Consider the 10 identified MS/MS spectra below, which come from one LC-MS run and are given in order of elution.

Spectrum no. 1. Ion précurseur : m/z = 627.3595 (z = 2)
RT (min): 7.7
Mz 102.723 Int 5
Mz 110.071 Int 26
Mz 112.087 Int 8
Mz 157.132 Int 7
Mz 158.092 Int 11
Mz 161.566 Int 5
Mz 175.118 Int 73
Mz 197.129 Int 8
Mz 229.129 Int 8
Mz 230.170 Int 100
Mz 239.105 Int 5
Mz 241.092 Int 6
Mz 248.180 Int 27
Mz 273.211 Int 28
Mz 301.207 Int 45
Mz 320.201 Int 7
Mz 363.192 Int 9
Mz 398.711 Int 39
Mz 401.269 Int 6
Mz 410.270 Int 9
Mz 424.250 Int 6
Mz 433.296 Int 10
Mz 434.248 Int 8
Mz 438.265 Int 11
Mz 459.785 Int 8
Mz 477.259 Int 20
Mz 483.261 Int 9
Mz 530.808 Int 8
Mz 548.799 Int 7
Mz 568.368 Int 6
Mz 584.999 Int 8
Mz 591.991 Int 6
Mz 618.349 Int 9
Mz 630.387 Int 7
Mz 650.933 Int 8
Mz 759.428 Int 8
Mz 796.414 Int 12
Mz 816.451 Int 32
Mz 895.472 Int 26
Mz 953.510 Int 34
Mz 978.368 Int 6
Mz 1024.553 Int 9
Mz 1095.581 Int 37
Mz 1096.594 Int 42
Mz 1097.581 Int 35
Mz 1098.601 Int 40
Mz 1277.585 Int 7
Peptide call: (+229.16)-AHGETAVIAR
Certainty: confident
Calculated monoisotopic mass: 1252.7091 Da
Matched peaks: imm(H) (110.071), imm(R-NH3) (112.087), y1-NH3 (158.092), y1 (175.118), y2-NH3 (229.129), cleaved tag (230.170), a1 (273.211), b1 (301.207), b5^2 (363.192), b6^2 (398.711), a2 (410.270), b2 (438.265), y9^2 (477.259), prec-H2O^2 (618.349), y6 (630.387), y7 (759.428), b6 (796.414), y8 (816.451), b7 (895.472), y9 (953.510)

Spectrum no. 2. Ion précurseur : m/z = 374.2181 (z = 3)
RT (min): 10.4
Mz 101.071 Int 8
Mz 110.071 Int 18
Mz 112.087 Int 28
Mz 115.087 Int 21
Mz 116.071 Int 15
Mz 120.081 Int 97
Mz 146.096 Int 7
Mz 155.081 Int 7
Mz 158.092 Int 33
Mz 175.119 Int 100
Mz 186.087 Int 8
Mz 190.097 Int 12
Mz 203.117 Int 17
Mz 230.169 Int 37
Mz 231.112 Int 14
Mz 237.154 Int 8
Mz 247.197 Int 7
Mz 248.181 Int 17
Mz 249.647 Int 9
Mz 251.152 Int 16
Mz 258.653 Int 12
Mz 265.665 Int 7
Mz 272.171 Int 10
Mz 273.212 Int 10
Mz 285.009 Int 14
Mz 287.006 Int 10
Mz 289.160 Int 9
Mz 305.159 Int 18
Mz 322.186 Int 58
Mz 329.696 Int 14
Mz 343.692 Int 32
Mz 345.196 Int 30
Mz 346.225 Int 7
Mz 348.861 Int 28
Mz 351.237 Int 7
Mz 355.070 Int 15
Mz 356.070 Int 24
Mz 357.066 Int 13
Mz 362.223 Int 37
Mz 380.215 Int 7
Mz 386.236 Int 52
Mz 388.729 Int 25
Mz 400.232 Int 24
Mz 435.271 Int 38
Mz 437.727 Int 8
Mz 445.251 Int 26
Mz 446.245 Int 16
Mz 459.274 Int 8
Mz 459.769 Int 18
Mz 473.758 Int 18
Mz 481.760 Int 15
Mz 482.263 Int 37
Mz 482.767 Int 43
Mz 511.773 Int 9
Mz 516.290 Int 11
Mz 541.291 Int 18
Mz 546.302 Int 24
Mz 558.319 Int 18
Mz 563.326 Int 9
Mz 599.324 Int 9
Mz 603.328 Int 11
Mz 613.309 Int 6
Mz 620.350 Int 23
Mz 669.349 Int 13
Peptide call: (+229.16)-DRGQIFR
Certainty: confident
Calculated monoisotopic mass: 1119.6352 Da
Matched peaks: imm(Q) (101.071), imm(R-NH3) (112.087), imm(F) (120.081), y1-NH3 (158.092), y1 (175.119), int(GQ) (186.087), cleaved tag (230.169), b2^2 (251.152), y2-NH3 (305.159), y2 (322.186), b4^2 (343.692), b1 (345.196), y6-NH3^2 (380.215), y6^2 (388.729), b5^2 (400.232), y3 (435.271), b3-NH3 (541.291), y4-NH3 (546.302), b3 (558.319), y4 (563.326), y5-NH3 (603.328), y5 (620.350), b4-NH3 (669.349)

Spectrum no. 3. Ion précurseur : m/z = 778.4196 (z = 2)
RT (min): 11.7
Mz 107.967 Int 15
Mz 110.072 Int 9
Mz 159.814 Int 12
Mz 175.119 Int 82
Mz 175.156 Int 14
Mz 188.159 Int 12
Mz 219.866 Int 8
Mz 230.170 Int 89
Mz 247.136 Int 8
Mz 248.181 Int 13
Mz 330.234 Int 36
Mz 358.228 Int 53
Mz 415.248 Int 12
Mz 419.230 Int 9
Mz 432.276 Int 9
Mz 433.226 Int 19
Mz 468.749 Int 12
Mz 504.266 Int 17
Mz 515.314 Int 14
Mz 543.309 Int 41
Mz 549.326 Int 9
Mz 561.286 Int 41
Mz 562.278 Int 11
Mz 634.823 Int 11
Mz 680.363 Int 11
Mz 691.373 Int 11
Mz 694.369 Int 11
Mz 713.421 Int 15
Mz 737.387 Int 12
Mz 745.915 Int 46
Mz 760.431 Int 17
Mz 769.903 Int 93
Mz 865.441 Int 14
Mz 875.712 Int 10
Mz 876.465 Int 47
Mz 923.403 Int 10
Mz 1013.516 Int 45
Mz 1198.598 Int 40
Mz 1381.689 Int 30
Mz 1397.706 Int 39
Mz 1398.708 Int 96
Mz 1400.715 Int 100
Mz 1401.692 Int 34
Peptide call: (+229.16)-QGQHGQAANFLR
Certainty: confident
Calculated monoisotopic mass: 1554.8218 Da
Matched peaks: imm(H) (110.072), y1 (175.119), cleaved tag (230.170), a1 (330.234), b1 (358.228), b2 (415.248), b6^2 (433.226), b7^2 (468.749), b8^2 (504.266), a3 (515.314), b3 (543.309), b9^2 (561.286), b10^2 (634.823), b4 (680.363), b11^2 (691.373), b5 (737.387), prec-NH3^2 (769.903), b6 (865.441), y8 (876.465), y9 (1013.516), y11 (1198.598)

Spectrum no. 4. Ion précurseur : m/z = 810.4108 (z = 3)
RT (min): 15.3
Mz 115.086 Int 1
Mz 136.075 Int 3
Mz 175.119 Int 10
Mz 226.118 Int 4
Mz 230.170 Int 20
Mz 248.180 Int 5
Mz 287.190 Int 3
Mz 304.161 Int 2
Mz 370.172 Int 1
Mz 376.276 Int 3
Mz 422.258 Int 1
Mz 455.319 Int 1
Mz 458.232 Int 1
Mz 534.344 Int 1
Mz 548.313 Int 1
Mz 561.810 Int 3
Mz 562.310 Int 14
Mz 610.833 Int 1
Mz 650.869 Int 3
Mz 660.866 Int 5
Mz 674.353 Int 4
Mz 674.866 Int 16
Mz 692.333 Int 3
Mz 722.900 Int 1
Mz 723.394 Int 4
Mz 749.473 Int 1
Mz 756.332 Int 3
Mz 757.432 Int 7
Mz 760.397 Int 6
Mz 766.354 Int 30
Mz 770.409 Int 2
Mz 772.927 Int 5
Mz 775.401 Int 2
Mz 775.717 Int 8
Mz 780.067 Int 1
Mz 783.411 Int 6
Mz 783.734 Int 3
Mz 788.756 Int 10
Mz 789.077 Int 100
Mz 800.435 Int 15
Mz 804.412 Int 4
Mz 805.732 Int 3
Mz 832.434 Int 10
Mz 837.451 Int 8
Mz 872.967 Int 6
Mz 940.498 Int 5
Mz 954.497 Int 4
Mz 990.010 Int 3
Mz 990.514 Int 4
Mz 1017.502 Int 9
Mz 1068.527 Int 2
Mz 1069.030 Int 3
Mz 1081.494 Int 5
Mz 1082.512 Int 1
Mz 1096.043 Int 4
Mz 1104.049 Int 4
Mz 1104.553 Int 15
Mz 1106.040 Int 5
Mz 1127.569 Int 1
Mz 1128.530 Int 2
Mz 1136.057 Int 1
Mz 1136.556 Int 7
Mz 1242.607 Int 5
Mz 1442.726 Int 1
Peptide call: (+229.16)-GYGGSDK(+229.16)PQPVEAYAM(+15.99)ER
Certainty: confident
Calculated monoisotopic mass: 2428.2099 Da
Matched peaks: imm(Y) (136.075), y1 (175.119), cleaved tag (230.170), b1 (287.190), y2 (304.161), a2 (422.258), y4-CH4SO (458.232), b7^2 (562.310), b8^2 (610.833), b9^2 (674.866), y6-CH4SO (692.333), b10^2 (723.394), y6 (756.332), b6 (766.354), b11^2 (772.927), prec-CH4SO^3 (789.077), y12-CH4SO^2 (800.435), prec-H2O^3 (804.412), y12^2 (832.434), b12^2 (837.451), b13^2 (872.967), b14^2 (954.497), b15^2 (990.010), b15^2 13C (990.514), y9-CH4SO (1017.502), y9 (1081.494), y11-CH4SO (1242.607)

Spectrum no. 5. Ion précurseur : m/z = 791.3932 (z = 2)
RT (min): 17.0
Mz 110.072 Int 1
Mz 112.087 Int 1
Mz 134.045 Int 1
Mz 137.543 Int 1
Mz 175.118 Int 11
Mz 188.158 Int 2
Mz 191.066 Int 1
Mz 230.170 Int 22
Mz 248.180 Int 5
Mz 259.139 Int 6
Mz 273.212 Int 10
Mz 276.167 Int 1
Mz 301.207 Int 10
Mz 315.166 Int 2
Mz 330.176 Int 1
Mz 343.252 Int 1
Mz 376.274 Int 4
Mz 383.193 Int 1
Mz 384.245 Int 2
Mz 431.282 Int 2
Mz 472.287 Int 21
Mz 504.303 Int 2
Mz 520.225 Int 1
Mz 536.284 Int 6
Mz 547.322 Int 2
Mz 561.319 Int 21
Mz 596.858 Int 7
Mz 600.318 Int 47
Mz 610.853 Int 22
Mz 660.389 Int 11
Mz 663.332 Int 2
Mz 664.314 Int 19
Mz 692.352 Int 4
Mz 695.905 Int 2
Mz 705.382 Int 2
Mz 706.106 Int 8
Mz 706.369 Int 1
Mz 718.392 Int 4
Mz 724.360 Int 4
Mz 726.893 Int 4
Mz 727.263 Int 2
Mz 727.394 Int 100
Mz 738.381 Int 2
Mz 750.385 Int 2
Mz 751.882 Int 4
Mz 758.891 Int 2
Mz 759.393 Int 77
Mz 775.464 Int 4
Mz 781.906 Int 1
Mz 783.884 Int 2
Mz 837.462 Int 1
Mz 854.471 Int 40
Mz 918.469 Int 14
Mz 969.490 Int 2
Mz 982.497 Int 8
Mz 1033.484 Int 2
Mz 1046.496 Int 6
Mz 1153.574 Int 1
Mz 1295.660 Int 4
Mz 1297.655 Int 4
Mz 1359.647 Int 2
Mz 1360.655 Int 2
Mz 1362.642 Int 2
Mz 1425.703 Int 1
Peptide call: (+229.16)-AM(+15.99)TDPLGDM(+15.99)LTR
Certainty: fairly confident
Calculated monoisotopic mass: 1580.7741 Da
Matched peaks: imm(R-NH3) (112.087), y1 (175.118), cleaved tag (230.170), y2-NH3 (259.139), a1 (273.212), y2 (276.167), b1 (301.207), b2-CH4SO (384.245), y4-CH4SO (472.287), y4 (536.284), b4-CH4SO (600.318), b4 (664.314), prec-CH4SO^2 (759.393), y8-CH4SO (854.471), y8 (918.469), b8-CH4SO (982.497), y9 (1033.484), b8 (1046.496)

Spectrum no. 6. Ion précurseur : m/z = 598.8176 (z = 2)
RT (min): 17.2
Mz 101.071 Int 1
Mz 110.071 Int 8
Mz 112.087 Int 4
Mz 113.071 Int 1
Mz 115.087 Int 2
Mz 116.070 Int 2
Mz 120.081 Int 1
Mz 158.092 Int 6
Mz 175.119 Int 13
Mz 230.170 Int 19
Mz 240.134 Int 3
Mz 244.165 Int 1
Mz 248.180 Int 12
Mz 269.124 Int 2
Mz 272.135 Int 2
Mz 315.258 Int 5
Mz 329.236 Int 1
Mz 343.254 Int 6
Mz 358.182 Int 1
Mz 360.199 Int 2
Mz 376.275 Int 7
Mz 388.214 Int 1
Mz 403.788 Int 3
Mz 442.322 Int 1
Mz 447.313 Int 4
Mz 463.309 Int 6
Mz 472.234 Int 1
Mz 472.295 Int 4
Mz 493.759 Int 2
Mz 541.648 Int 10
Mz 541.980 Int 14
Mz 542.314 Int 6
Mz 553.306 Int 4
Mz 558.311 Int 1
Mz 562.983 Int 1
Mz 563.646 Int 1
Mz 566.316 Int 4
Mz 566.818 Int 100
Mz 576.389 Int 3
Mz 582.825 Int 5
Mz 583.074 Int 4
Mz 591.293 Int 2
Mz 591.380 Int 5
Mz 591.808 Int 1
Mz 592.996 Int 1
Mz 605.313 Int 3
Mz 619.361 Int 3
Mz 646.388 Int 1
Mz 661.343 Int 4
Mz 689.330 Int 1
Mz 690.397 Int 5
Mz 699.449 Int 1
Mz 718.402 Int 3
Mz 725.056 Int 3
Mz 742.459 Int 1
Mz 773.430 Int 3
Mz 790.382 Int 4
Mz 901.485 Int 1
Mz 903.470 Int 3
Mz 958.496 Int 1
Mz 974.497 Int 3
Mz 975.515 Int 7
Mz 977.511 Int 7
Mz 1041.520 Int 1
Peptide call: (+229.16)-IEFAM(+15.99)AGGR
Certainty: fairly confident
Calculated monoisotopic mass: 1195.6222 Da
Matched peaks: imm(R-NH3) (112.087), imm(F) (120.081), y1-NH3 (158.092), y1 (175.119), cleaved tag (230.170), y3-NH3 (272.135), a1 (315.258), b1 (343.254), y4 (360.199), b2 (472.295), prec-CH4SO^2 (566.818), b3 (619.361), y7-CH4SO (661.343), b4 (690.397), y8-CH4SO (790.382)

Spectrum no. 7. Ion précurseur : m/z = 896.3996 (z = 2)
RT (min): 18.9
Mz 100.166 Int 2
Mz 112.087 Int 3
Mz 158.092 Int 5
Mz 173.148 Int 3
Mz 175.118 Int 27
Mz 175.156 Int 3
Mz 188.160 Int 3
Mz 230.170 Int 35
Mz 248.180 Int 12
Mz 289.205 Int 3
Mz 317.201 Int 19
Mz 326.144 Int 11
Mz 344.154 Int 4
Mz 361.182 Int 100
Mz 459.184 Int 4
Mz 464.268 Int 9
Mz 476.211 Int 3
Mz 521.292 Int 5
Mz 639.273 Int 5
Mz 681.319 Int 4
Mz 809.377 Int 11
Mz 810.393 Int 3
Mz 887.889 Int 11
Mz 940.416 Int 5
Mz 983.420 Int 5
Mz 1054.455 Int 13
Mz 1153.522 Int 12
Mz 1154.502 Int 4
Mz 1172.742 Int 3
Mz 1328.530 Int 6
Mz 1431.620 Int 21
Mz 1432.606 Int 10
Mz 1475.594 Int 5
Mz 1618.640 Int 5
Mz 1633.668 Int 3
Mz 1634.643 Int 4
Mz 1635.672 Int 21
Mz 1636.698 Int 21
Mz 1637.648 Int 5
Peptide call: (+229.16)-SFGC(+57.02)QMNVYDGER
Certainty: confident
Calculated monoisotopic mass: 1790.7919 Da
Matched peaks: imm(R-NH3) (112.087), y1-NH3 (158.092), y1 (175.118), cleaved tag (230.170), a1 (289.205), b1 (317.201), y3-NH3 (344.154), y3 (361.182), y4-NH3 (459.184), b2 (464.268), y4 (476.211), b3 (521.292), y5 (639.273), b4 (681.319), b5 (809.377), prec-NH3^2 (887.889), b6 (940.416), y8 (983.420), b7 (1054.455), b8 (1153.522), y11 (1328.530), b10 (1431.620), y12 (1475.594)

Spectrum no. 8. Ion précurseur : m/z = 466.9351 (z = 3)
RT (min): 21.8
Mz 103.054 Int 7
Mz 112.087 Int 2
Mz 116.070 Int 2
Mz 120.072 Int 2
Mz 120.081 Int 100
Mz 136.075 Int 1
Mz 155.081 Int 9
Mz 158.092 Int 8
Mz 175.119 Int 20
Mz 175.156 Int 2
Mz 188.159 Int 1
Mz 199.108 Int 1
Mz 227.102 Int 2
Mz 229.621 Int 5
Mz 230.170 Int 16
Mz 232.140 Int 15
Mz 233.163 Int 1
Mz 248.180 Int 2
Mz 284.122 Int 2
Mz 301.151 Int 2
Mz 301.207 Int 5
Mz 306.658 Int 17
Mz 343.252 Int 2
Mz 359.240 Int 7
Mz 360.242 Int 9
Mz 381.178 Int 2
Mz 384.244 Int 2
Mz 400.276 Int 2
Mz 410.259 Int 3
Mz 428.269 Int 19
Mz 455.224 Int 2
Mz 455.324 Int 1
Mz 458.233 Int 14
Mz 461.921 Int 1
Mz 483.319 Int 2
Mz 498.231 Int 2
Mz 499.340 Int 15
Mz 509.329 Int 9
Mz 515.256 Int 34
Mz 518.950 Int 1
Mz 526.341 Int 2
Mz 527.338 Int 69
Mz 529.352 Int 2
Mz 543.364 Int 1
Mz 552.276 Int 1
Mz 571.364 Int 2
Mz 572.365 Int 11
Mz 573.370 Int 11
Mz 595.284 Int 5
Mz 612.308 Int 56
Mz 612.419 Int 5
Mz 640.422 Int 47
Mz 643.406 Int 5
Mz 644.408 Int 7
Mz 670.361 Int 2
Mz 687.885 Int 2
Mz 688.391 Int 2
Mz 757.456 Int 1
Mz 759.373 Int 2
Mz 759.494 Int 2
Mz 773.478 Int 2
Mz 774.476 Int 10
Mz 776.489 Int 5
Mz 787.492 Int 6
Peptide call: (+229.16)-PTVIFPGPEGR
Certainty: confident
Calculated monoisotopic mass: 1397.7870 Da
Matched peaks: imm(R-NH3) (112.087), imm(F) (120.081), int(PG) (155.081), y1-NH3 (158.092), y1 (175.119), int(PE-CO) (199.108), int(PE) (227.102), y4^2 (229.621), cleaved tag (230.170), y2 (232.140), int(GPE) (284.122), y6^2 (306.658), int(PGPE) (381.178), a2 (400.276), b2-H2O (410.259), b2 (428.269), y4 (458.233), y5-NH3 (498.231), a3 (499.340), b3-H2O (509.329), y5 (515.256), b3 (527.338), y6-NH3 (595.284), y6 (612.308), b4 (640.422), y7 (759.373), a5 (759.494), b5 (787.492)

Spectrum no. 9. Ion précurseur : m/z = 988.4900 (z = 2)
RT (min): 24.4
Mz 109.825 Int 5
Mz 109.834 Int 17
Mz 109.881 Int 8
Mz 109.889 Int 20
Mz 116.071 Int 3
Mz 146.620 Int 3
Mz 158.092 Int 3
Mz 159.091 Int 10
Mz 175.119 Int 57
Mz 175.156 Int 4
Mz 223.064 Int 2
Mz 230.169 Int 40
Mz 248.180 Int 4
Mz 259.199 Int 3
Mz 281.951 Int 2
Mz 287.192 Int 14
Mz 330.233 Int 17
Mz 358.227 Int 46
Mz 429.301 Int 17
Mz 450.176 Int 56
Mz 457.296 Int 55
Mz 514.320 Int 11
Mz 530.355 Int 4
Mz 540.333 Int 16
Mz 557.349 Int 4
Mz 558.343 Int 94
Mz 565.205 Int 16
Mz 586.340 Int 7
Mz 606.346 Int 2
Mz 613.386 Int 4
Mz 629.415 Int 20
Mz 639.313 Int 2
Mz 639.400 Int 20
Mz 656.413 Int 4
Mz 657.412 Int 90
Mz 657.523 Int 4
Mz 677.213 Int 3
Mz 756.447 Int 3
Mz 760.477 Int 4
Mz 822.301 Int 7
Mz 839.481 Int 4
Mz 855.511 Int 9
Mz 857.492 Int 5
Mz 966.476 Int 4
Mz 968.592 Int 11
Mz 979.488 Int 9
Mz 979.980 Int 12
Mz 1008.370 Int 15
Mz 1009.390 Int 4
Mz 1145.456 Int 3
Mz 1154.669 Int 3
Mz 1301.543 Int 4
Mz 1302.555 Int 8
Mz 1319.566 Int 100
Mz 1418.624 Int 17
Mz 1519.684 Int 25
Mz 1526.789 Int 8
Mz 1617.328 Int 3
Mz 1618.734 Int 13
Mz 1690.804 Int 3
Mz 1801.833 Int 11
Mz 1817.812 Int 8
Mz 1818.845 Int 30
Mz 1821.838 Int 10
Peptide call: (+229.16)-GAVTVPTLWQEDC(+57.02)DR
Certainty: confident
Calculated monoisotopic mass: 1974.9672 Da
Matched peaks: y1-NH3 (158.092), imm(W) (159.091), y1 (175.119), cleaved tag (230.169), a1 (259.199), b1 (287.192), a2 (330.233), b2 (358.227), a3 (429.301), y3 (450.176), b3 (457.296), b4-H2O (540.333), b4 (558.343), y4 (565.205), a5 (629.415), b5-H2O (639.400), b5 (657.412), y5-NH3 (677.213), y6 (822.301), b7 (855.511), b8 (968.592), prec-H2O^2 (979.488), prec-NH3^2 (979.980), y7 (1008.370), b9 (1154.669), y10-H2O (1301.543), y10-NH3 (1302.555), y10 (1319.566), y11 (1418.624), y12 (1519.684), b12 (1526.789), y13 (1618.734), b14 (1801.833)

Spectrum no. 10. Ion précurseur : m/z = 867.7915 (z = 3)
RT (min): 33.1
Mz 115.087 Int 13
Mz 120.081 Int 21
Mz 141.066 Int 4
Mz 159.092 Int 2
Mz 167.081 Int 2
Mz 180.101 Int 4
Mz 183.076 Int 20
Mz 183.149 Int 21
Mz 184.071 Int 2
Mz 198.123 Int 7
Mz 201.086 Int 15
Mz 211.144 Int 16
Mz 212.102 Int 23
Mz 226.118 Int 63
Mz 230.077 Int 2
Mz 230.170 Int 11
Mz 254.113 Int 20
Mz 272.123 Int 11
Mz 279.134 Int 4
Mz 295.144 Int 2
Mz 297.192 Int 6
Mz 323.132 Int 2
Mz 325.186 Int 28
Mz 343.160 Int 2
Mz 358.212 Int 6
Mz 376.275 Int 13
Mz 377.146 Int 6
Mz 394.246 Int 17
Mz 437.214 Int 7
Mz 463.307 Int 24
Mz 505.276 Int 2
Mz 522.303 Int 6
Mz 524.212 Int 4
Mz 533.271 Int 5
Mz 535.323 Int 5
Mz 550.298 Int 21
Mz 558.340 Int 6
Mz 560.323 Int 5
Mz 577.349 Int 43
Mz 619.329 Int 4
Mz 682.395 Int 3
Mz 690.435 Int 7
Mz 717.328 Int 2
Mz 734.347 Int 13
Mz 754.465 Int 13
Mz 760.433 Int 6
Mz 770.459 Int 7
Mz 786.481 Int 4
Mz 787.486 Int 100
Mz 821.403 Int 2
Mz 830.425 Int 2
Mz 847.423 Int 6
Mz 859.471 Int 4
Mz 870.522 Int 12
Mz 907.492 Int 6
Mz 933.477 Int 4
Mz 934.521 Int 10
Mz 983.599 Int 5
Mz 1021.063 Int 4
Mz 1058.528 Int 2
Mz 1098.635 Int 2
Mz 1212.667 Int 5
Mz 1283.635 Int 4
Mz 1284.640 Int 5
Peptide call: (+42.01)-ASAPQPNLPLFFNDLM(+15.99)PLNSK(+229.16)
Certainty: fairly confident
Calculated monoisotopic mass: 2600.3512 Da
Matched peaks: imm(F) (120.081), b2-H2O (183.076), int(LP-CO) (183.149), int(PQ-CO) (198.123), b2 (201.086), int(LP) (211.144), int(PN) (212.102), int(PQ) (226.118), int(ND) (230.077), cleaved tag (230.170), b3-H2O (254.113), b3 (272.123), int(FF) (295.144), int(PNL) (325.186), int(NDL) (343.160), int(PLF) (358.212), y1 (376.275), int(FND) (377.146), y5^2 (394.246), int(PQPN) (437.214), y2 (463.307), int(PLFF) (505.276), int(FFND) (524.212), int(PNLPL) (535.323), int(PQPNL) (550.298), y3-NH3 (560.323), y3 (577.349), int(PNLPLF) (682.395), y4 (690.435), int(PLFFND) (734.347), y5-NH3 (770.459), y5 (787.486), y6-CH4SO (870.522), y6 (934.521), y8-CH4SO (1098.635)

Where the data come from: Taxon: Qipengyuania flava. Sample conditions: strain: 21-3; genome: CP032228; material: cells; genotype: wild type; medium: 2216E marine broth in artificial seawater. Digested with trypsin. Instrument and fragmentation method: Q Exactive Plus, HCD.